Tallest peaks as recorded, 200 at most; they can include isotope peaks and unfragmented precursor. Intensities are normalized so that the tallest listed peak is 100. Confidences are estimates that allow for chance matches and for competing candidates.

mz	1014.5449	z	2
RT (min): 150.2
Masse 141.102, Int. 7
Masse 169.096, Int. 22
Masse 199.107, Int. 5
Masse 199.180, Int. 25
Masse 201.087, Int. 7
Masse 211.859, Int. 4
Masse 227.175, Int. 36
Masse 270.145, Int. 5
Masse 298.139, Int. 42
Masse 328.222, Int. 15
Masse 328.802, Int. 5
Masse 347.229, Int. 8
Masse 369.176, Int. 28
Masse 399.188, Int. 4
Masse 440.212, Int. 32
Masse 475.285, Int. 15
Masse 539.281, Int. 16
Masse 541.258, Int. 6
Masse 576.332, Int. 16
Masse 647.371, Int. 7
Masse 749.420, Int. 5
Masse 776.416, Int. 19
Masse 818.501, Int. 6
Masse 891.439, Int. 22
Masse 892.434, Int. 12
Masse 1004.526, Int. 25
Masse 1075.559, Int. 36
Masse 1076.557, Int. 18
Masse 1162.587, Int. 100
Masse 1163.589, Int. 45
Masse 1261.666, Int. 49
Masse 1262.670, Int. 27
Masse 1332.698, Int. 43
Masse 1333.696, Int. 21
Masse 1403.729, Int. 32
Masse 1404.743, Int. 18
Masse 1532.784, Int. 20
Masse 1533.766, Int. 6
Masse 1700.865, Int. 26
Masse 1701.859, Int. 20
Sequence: LLTPAEAAVSALDEATGASLK
ID confidence: almost certain
Modifications: none
Monoisotopic mass: 2027.0787 Da
Error: -1.7 ppm
Share of listed intensity explained: 97%
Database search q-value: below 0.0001
From protein: ATP citrate synthase (CHLRE_05g241850v5, A0A2K3DSG7)
Location: 234-254
Organism: Chlamydomonas reinhardtii
Fragment annotation:
141.10  PA-CO internal
169.10  PA internal
199.11  TP internal
199.18  a2
201.09  AE internal
227.18  b2
270.15  TPA internal
298.14  PAE internal
328.22  b3
347.23  y3
369.18  PAEA internal
399.19  TPAE internal
440.21  PAEAA internal
475.29  y5
539.28  PAEAAV internal
576.33  y6
647.37  y7
749.42  b8-H2O
776.42  y8
891.44  y9
892.43  y9 M+1
1004.53  y10
1075.56  y11
1076.56  y11 M+1
1162.59  y12
1163.59  y12 M+1
1261.67  y13
1262.67  y13 M+1
1332.70  y14
1333.70  y14 M+1
1403.73  y15
1404.74  y15 M+1
1532.78  y16
1700.87  y18
1701.86  y18 M+1

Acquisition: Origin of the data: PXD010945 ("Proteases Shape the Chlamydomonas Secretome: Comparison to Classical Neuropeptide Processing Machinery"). Organism: Chlamydomonas reinhardtii. Sample details: material: soluble secretome of mating gametes; extract: SDS-PAGE gel slice, tryptic digest. Enzymatic digestion was performed using trypsin. Instrument for these spectra: Orbitrap Fusion.